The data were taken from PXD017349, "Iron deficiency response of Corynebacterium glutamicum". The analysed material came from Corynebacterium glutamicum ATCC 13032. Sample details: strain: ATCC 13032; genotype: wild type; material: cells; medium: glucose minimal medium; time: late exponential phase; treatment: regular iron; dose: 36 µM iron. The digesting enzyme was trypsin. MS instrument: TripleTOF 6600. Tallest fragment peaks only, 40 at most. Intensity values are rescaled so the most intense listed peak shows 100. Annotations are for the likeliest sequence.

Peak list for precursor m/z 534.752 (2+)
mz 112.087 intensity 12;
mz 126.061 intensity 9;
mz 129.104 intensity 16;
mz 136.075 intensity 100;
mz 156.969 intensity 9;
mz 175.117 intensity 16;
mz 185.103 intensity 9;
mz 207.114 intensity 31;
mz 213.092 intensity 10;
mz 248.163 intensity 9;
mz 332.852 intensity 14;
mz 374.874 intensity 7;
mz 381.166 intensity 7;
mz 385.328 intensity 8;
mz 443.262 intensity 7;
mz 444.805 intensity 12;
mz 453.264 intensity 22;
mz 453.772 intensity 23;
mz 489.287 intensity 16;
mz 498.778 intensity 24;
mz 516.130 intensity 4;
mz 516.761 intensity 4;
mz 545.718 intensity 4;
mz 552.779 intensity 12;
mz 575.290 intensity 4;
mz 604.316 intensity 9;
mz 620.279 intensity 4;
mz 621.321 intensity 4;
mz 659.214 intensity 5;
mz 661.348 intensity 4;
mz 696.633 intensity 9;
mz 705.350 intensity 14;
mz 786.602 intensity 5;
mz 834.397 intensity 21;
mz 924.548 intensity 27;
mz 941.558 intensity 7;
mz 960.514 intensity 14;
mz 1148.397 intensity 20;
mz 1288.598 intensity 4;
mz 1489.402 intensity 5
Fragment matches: 175.117 (y1); 489.287 (y4); 604.316 (y5); 705.350 (y6); 834.397 (y7); 207.114 (a2); 112.087 (imm R-NH3); 136.075 (imm Y)
Shortlist:
  AYETDSLNR (0.99)
Calculated mass: 1067.4884 Da; Share of listed intensity explained: 40%; Cleavages seen: 5 of 8; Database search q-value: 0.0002; Protein match: DUF2613 domain-containing protein (Cgl2854, Q8NLT3); Protein's organism: Corynebacterium glutamicum; Residues the ladder does not order: A1-Y2, S6-N8